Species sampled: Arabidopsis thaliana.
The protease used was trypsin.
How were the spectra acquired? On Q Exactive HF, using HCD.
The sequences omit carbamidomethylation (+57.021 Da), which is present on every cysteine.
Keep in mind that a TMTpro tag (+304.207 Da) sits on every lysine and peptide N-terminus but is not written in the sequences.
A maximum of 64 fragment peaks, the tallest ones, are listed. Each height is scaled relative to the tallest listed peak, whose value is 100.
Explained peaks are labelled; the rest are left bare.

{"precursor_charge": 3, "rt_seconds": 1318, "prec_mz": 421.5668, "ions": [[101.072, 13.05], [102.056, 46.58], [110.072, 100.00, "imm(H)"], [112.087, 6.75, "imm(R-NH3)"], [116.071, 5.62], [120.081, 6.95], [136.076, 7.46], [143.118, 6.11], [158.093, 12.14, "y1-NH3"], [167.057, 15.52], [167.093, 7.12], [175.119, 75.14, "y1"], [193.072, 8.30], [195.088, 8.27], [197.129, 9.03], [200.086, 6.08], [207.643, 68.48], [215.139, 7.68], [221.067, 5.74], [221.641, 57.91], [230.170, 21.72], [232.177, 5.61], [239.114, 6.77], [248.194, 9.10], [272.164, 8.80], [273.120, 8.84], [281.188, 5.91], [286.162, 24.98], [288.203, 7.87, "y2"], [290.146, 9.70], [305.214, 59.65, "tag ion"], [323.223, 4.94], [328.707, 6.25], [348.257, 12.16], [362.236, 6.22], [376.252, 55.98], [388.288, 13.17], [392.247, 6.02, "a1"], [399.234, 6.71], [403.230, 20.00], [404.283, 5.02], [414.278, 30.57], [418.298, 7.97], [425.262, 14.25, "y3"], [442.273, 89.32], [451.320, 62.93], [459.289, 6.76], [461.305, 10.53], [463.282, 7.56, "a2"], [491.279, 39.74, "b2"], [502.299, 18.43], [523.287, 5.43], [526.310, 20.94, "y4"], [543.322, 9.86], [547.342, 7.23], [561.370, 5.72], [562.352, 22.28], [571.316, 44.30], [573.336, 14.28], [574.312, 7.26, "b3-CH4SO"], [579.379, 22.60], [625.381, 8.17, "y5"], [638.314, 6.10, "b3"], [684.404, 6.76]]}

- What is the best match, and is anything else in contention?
  DAM(ox)VTHLR (confidence 0.95) / ADM(ox)VTHLR (confidence 0.05)

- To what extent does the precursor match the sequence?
  The error is +1.0 ppm relative to the theoretical m/z of 421.5664.

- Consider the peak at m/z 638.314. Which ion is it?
  m/z 638.314: b3, the first 3 residues (DAM), charge 1+.

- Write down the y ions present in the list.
  y1, y2, y3, y4 and y5.

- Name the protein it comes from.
  DNA damage-repair/toleration protein DRT102 (DRT102, Q05212), residues 27 to 34 (not unique: other genes encoding it, 4).